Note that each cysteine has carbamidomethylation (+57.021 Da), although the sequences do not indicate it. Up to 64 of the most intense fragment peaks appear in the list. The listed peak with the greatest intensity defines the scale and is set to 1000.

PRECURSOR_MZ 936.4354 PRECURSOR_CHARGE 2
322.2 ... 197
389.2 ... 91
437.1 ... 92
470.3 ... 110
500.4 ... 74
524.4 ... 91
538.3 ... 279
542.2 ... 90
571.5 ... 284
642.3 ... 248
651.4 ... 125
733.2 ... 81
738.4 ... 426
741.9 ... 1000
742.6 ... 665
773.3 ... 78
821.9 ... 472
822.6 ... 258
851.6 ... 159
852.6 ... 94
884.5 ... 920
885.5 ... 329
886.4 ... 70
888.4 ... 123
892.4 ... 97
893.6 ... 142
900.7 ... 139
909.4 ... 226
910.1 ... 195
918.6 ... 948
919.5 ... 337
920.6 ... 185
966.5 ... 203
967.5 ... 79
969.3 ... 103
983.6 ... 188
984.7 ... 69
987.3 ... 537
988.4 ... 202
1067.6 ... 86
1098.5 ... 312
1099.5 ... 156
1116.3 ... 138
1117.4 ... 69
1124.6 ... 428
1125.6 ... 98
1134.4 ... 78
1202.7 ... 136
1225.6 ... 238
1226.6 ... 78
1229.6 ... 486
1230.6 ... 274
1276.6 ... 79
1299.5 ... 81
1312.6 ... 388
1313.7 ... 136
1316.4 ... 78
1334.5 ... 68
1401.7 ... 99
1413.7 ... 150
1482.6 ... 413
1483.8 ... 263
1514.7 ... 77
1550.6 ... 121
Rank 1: ENNTTSTGTDLSITDFR - 99%
Calculated monoisotopic mass: 1870.8545 Da
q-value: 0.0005
Protein's organism: Saccharomyces cerevisiae
Neutral mass: 1870.856 Da
Order not fixed by the main ion series: E1-N3, F16-R17
Annotated peaks: y2+ (322.2), y3+ (437.1), y4+ (538.3), b5-H2O+ (542.2), y5+ (651.4), y6+ (738.4), y7+ (851.6), y7+ 13C (852.6), b9-H2O+ (888.4), y8+ (966.5), y8+ 13C (967.5), y9+ (1067.6), y10+ (1124.6), y10+ 13C (1125.6), b11+ (1134.4), y11+ (1225.6), y11+ 13C (1226.6), y12+ (1312.6), y12+ 13C (1313.7), b13+ (1334.5), y13+ (1413.7), y14+ (1514.7), b15+ (1550.6)

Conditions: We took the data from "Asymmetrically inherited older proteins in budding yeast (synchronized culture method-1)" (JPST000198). Species sampled: Saccharomyces cerevisiae. The protease here was trypsin. Note that the instrument was LTQ Orbitrap. The fragment scans are low resolution (about ±0.5 m/z).